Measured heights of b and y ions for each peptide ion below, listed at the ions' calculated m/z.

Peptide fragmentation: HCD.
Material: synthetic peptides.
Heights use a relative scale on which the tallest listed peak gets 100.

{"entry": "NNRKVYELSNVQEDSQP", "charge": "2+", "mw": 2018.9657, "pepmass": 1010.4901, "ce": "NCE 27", "mz": [385.194,612.358,659.349,703.289,723.378,775.421,787.900,845.413,888.929,904.464,952.958,953.469,1017.548,1104.580,1218.623,1317.691,1445.750], "intensity": [6,12,6,6,6,8,15,40,19,14,100,77,13,5,5,18,7], "annotation": ["b3","b5","b11^2","y6","b12^2","b6","b13^2","b14^2","b15^2","b7","b16^2","y16^2","b8","b9","b10","b11","b12"]}

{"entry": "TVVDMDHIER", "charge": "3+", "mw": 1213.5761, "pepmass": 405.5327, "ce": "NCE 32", "mz": [175.119,201.123,277.656,304.162,335.169,400.690,417.246,458.203,507.737,554.305,669.331,800.372,915.399], "intensity": [100,27,25,26,17,34,43,38,13,81,60,36,62], "annotation": ["y1","b2","y4^2","y2","y5^2","y6^2","y3","y7^2","y8^2","y4","y5","y6","y7"]}

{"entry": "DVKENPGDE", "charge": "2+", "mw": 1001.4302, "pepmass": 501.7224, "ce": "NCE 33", "mz": [148.060,215.103,263.087,417.162,472.240,586.283,788.342], "intensity": [81,13,36,82,25,100,42], "annotation": ["y1","b2","y2","y4","b4","b5","y7"]}

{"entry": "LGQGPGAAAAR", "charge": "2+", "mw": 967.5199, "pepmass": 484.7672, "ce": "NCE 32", "mz": [171.113,175.119,246.156,299.171,307.174,317.193,335.685,356.193,388.230,399.714,428.225,453.246,459.267,516.289,581.304,613.342,652.341,670.363,798.422,855.443], "intensity": [9,7,4,9,24,9,6,8,27,2,1,1,12,17,1,74,2,100,5,19], "annotation": ["b2","y1","y2","b3","y7^2","y3","y8^2","b4","y4","y9^2","y10^2","b5","y5","y6","b7","y7","b8","y8","y9","y10"]}

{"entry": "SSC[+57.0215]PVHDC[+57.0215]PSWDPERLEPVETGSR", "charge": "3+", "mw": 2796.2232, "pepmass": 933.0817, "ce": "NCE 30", "mz": [175.119,335.102,420.220,531.223,572.309,668.282,685.357,742.871,745.384,783.309,874.427,927.953,943.340,987.511,1007.968,1065.481,1134.011,1183.545,1232.072,1428.531], "intensity": [3,3,8,2,5,3,100,2,10,7,2,14,3,2,24,28,25,3,21,11], "annotation": ["y1","b3","y4","b5","y10^2","b6","y12^2","y13^2","y7","b7","y8","y16^2","b8","y9","y17^2","y18^2","y19^2","y20^2","y21^2","b12"]}

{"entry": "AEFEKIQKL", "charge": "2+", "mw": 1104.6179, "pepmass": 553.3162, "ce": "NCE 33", "mz": [132.102,201.087,260.197,315.221,348.155,388.255,453.276,477.198,487.769,501.340,517.798,605.293,629.434,718.377,758.477,846.436,905.545,974.531,1034.588], "intensity": [7,100,45,3,19,20,54,14,2,17,18,8,39,28,35,19,74,2,4], "annotation": ["y1","b2","y2","y5^2","b3","y3","y7^2","b4","b8^2","y4","y8^2","b5","y5","b6","y6","b7","y7","b8","y8"]}

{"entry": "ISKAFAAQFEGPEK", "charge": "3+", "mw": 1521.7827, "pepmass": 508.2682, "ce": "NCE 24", "mz": [147.113,201.123,274.166,280.140,309.684,329.218,345.203,353.674,373.208,400.255,409.232,417.703,430.230,453.222,482.766,488.740,547.324,559.272,618.361,661.841,688.846,689.398,705.357,706.341,817.457,834.399,905.436,964.525,976.473,1123.542,1194.579], "intensity": [5,6,1,1,5,1,11,13,5,1,18,8,38,3,3,1,5,38,19,10,1,24,53,100,13,20,6,2,2,2,2], "annotation": ["y1","b2","b5^2","y5^2","b6^2","b3","b7^2","y6^2","y3","b4","b8^2","y7^2","y4","y8^2","b9^2","y9^2","b5","y5","b6","y12^2","b13^2","b7","y13^2","y6","b8","y7","y8","b9","y9","y10","y11"]}